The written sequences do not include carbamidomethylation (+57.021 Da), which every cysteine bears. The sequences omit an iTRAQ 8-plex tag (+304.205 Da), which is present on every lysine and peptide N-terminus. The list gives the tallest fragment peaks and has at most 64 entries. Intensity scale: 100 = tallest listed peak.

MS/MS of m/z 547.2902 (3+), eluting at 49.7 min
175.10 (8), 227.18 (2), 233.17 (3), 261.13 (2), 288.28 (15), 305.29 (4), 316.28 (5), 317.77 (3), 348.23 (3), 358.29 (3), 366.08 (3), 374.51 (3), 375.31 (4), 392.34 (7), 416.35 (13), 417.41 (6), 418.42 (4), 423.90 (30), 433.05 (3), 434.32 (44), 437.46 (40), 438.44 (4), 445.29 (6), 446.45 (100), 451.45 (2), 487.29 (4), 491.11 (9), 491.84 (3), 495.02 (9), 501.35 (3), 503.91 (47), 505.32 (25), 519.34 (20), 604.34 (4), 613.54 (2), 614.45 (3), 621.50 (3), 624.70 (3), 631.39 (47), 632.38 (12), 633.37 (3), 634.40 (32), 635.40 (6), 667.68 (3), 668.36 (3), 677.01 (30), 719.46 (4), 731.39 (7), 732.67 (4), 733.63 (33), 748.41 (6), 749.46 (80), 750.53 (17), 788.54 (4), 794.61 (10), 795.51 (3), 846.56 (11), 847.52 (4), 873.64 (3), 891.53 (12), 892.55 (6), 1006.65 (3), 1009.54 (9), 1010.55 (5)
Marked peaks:
446.45	y7^2
749.46	b4
631.39	y5
503.91	y8^2
437.46	y7-H2O^2
733.63	b10^2
634.40	b3
677.01	b9^2
423.90	b5^2
505.32	b2 or b6^2
750.53	b4 13C
288.28	y2
416.35	y3
891.53	y7
632.38	y5 13C
846.56	b5
794.61	y6
1009.54	b6
495.02	y8-H2O^2
175.10	y1
392.34	b1
635.40	b3 13C
892.55	y7 13C
1010.55	b6 13C
316.28	y5^2
847.52	b5 13C
1006.65	y8
795.51	y6 13C
What it could be:
1. SLEDPYSQQIR (confidence 99%)
Modified residues: only the fixed ones
Precursor error: -2.0 ppm
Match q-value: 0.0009

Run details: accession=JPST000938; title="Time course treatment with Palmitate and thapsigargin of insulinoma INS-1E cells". Sample species: Rattus rattus. The sample: material: INS-1E insulinoma cells; strain: INS-1E. enzyme=trypsin. Acquisition details: instrument LTQ Orbitrap Velos, fragmentation CID. Fragment tolerance: 0.5 m/z.